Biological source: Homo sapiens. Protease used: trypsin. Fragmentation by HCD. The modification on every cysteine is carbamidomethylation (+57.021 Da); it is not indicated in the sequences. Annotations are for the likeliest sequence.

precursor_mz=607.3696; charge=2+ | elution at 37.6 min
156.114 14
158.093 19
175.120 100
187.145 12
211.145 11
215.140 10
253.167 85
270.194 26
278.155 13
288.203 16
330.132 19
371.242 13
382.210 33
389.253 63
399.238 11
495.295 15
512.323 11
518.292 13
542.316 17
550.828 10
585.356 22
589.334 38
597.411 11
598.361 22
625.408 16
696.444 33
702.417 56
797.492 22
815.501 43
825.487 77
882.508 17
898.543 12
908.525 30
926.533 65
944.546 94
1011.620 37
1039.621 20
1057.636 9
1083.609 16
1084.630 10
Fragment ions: 158.093 is y1-NH3, 175.120 is y1, 187.145 is internal TI-CO, 215.140 is internal TI, 253.167 is b2-NH3, 270.194 is b2, 288.203 is y2, 371.242 is a3, 382.210 is b3-NH3, 389.253 is y3, 399.238 is b3, 495.295 is b4-NH3, 512.323 is b4, 518.292 is y4, 542.316 is y9-NH3++, 550.828 is y9++, 589.334 is y5, 597.411 is a5, 598.361 is prec-H2O++, 625.408 is b5, 696.444 is b6, 702.417 is y6, 797.492 is y7-H2O, 815.501 is y7, 825.487 is b7, 898.543 is a8, 908.525 is b8-H2O, 926.533 is b8, 944.546 is y8, 1011.620 is a9, 1039.621 is b9
Rank 1: IREILAETIR
Confidence in the match: confident
Other candidates: nothing close
Modified residues: none
Formula: C53H96N16O16
Monoisotopic mass: 1212.7190 Da
Neutral mass: 1212.725 Da
Stretches of unproven order: none